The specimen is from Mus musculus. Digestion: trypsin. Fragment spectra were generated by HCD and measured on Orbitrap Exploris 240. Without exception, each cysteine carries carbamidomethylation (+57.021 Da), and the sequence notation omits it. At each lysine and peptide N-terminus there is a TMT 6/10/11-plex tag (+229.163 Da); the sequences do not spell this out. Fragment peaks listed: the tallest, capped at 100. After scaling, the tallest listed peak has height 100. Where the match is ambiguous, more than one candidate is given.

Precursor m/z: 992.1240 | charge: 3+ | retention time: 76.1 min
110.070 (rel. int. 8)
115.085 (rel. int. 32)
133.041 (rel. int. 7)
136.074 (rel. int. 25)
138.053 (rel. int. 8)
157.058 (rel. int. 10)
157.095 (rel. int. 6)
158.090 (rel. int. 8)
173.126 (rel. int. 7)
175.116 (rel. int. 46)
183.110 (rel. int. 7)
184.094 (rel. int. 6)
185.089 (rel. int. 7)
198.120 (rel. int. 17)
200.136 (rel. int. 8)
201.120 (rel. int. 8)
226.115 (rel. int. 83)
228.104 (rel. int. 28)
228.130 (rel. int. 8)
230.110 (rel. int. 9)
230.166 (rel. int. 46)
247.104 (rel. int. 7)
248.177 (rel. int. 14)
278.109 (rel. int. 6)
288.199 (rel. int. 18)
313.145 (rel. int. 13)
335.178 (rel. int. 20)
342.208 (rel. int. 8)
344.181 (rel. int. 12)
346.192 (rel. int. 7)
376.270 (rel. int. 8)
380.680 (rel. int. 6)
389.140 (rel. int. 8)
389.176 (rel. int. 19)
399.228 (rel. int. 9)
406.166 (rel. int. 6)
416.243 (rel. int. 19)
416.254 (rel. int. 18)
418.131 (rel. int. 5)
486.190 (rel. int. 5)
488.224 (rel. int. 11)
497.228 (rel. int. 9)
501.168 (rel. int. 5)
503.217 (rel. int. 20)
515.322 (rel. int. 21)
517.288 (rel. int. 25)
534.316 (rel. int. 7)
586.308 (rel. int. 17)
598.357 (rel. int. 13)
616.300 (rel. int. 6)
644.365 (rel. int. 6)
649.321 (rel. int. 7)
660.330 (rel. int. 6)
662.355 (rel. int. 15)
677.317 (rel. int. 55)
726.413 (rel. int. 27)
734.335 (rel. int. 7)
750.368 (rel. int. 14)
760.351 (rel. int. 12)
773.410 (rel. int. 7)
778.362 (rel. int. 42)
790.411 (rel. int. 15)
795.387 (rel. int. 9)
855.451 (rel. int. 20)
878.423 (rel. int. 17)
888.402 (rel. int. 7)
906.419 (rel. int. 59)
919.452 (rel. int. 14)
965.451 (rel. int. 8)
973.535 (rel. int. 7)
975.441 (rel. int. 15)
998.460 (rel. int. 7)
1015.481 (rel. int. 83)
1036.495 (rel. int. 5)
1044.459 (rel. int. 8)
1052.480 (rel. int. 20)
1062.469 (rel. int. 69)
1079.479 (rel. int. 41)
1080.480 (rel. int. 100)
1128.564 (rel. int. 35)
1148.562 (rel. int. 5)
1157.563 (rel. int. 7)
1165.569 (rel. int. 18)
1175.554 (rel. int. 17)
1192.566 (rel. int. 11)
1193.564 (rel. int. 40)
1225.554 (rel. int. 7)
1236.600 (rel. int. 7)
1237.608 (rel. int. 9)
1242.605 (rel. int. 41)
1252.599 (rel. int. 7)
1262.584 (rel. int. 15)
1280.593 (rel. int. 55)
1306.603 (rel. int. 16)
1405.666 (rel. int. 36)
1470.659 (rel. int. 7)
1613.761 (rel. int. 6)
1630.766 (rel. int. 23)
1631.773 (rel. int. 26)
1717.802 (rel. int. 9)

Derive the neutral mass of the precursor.
The calculation (m/z − 1.00728) × 3 returns 2973.350 Da.

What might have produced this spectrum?
WTCTQSSISPQYNICEQM[Oxidation]VQIR
ID confidence: 0.99

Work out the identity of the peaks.
* 1080.480 = b7
* 1015.481 = y8-CH4SO
* 226.115 = int. PQ
* 1062.469 = b7-H2O
* 906.419 = b5
* 1280.593 = b9
* 677.317 = b3
* 230.166 = tag ion
* 175.116 = y1
* 778.362 = b4
* 1242.605 = y10-CH4SO
* 1079.479 = y8
* 1193.564 = b8
* 1405.666 = y11-CH4SO
* 1128.564 = y9-CH4SO
* 726.413 = y6-CH4SO
* 1631.773 = y13-CH4SO M+1
* 136.074 = Y immonium
* 517.288 = b2
* 1630.766 = y13-CH4SO
* 515.322 = y4
* 503.217 = int. PQYN
* 1052.480 = a7
* 855.451 = y7-CH4SO
* 389.176 = int. PQY
* 416.243 = b1
* 1165.569 = a8
* 416.254 = y3
* 288.199 = y2
* 1175.554 = b8-H2O
* 878.423 = a5
* 198.120 = int. PQ-CO
* 1306.603 = y10
* 975.441 = b6-H2O
* 790.411 = y6
* 662.355 = y5
* 1262.584 = b9-H2O
* 750.368 = a4
* 919.452 = y7
* 598.357 = y5-CH4SO
* 313.145 = int. SPQ
* 760.351 = b4-H2O
* 1192.566 = y9
* 230.110 = int. TQ
* 399.228 = y3-NH3
* 1717.802 = y14-CH4SO
* 201.120 = int. SI
* 228.130 = int. NI
* 158.090 = y1-NH3
* 200.136 = int. NI-CO
* 173.126 = int. SI-CO
* 185.089 = int. SP
* 1252.599 = a9
* 133.041 = C(cam) immonium
* 649.321 = a3
* 183.110 = int. SI-H2O
* 888.402 = b5-H2O
* 278.109 = int. YN
* 616.300 = int. PQYNI
* 157.095 = int. SP-CO
* 406.166 = int. QYN
* 418.131 = int. CEQ

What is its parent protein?
Cytoplasmic FMR1-interacting protein 2 (Cyfip2, Q5SQX6), residues 332 to 353.

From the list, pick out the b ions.
b1, b2, b3, b4, b5, b7, b8 and b9.

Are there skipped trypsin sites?
No missed cleavages.

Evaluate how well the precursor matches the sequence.
By calculation the m/z is 992.1401, which means an error of -16.3 ppm.